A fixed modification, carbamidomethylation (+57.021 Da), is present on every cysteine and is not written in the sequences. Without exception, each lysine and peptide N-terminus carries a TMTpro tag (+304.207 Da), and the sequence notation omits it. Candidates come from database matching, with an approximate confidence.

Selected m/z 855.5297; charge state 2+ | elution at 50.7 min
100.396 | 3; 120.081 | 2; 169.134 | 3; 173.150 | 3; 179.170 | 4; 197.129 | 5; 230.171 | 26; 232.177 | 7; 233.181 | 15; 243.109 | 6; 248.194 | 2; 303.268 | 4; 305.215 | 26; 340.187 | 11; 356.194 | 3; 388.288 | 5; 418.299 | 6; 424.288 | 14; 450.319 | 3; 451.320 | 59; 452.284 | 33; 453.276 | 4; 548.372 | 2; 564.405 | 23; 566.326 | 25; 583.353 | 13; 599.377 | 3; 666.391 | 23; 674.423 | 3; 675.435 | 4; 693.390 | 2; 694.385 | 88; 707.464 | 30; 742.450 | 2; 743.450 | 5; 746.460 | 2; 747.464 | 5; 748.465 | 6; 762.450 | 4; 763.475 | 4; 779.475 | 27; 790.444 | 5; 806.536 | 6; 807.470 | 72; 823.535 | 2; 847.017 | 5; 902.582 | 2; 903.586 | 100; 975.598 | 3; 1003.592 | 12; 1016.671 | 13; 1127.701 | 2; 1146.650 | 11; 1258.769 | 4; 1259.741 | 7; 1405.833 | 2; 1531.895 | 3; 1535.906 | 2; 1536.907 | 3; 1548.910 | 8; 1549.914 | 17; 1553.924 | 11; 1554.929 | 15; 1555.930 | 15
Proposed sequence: FNQLPVE[+14.0157]LK - fairly confident
Modified residues: methylation on E7
Molecular formula: C68[13C]14H134N14[15N]4O20
Calculated monoisotopic mass: 1709.0373 Da
Intensity explained: 74%
Cleavages seen: 8 of 8
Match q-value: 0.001
Source protein: Palmitoyl-protein thioesterase ABHD10, mitochondrial (ABHD10, Q9NUJ1)
Position in protein: 186-194
Species: Homo sapiens
Peak annotations: immonium F 120.081; int PV-CO 169.134; int PV 197.129; int NQ 243.109; cleaved tag 305.215; int PVE[+14.0157] 340.187; int NQL 356.194; a1 424.288; y1 451.320; b1 452.284; y2 564.405; b2 566.326; a3 666.391; b3 694.385; y3 707.464; a4 779.475; b4-NH3 790.444; y4 806.536; b4 807.470; parent-NH3²⁺ 847.017; y5 903.586; a6 975.598; b6 1003.592; y6 1016.671; y7-NH3 1127.701; b7 1146.650; y8 1258.769; b8 1259.741

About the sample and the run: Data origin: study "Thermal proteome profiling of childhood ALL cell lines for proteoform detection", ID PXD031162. Species of origin: Homo sapiens. Sample conditions: material: cells; health: childhood B cell precursor acute lymphoblastic leukemia; extract: soluble protein after heat treatment; fraction: 56. Enzyme used for proteolysis: trypsin. Recorded with HCD fragmentation (instrument: Q Exactive HF).